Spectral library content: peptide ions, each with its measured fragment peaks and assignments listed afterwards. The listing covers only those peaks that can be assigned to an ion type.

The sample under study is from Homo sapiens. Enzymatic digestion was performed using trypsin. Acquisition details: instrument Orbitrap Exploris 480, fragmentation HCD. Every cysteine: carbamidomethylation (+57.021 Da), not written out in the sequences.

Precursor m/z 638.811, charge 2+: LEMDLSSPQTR
175.12 (11.7) y1;
215.14 (71.1) a2;
243.13 (81.3) b2;
386.21 (18.4) y7-17^2;
489.20 (17.0) b4;
501.28 (32.0) y4;
588.31 (50.5) y5;
675.34 (100.0) y6;
788.42 (46.2) y7;
903.45 (63.4) y8;
1034.49 (91.2) y9
Est. probability: 99%